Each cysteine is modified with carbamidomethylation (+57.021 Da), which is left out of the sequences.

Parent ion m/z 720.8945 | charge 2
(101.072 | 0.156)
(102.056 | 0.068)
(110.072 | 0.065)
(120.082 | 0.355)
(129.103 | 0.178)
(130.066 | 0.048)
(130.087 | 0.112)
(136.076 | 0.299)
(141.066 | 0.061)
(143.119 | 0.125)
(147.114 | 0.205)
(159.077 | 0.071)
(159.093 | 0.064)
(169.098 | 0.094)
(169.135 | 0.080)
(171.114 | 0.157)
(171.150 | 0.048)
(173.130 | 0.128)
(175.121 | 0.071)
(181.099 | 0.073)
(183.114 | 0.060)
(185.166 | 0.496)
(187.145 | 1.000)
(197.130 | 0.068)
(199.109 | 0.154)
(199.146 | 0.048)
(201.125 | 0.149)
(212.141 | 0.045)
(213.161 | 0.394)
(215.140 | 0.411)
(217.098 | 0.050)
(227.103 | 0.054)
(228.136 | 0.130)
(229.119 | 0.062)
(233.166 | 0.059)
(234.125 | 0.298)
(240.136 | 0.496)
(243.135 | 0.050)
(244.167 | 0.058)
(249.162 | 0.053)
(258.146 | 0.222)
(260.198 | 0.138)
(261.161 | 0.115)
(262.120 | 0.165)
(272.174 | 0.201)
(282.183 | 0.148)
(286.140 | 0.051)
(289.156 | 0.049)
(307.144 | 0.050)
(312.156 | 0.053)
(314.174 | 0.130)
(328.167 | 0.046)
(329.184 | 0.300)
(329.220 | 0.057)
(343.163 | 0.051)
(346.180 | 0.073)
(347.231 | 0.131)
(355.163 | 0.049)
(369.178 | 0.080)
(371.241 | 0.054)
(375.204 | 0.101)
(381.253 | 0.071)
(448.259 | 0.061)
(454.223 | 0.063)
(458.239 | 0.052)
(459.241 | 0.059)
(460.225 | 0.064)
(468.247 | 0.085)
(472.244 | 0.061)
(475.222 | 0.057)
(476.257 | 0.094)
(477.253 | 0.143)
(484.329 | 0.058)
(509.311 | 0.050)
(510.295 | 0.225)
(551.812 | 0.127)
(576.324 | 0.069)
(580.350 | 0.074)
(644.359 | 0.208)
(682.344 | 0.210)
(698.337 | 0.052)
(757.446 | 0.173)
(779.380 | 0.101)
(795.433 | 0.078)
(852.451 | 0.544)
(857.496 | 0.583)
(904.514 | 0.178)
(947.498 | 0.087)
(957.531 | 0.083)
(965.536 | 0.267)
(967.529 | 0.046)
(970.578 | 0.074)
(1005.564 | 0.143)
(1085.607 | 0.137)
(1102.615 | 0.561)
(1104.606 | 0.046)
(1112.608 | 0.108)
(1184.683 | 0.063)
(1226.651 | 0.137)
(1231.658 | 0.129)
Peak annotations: {"a2": 187.145, "y8": 852.451, "b2": 215.140, "Imm-F": 120.082, "b3": 329.184, "Imm-Y": 136.076, "y9": 965.536, "y4": 510.295, "y6": 682.344, "y1": 147.114, "y1-18": 129.103, "y2": 260.198, "y11": 1226.651, "y3": 347.231, "internal GLG": 228.136, "y1-17": 130.087, "y10": 1112.608, "internal LNF": 375.204, "b4": 476.257, "y7": 795.433, "b2-18": 197.130, "a4": 448.259, "y3-18": 329.220, "b3-17": 312.156, "b4-18": 458.239, "internal GLGD": 343.163, "internal LGD": 286.140}
Peptide: TLNFLGLGDYSLK
Estimated confidence: 99%
PTMs: none
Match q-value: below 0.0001
From protein: Pom152p (POM152, A0A1D8PG44)
Location: 1032-1044
Taxon: Candida albicans
Precursor neutral mass: 1439.774 Da
Probably mixed in: GTVVDIPALVQAMK, charge 2, m/z 721.41; its peaks: b2 159.077, b3 258.146, b5 472.244, y4 477.253, y5 576.324, y8 857.496, y9 970.578, y10 1085.607, y11 1184.683

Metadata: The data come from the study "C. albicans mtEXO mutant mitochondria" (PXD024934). Species of origin: Candida albicans. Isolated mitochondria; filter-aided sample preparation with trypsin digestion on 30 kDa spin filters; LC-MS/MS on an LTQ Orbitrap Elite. Sample details: material: isolated mitochondria; extract: FASP trypsin digest. The digesting enzyme was trypsin. The mass spectrometer used was LTQ Orbitrap Elite, with HCD as the fragmentation method.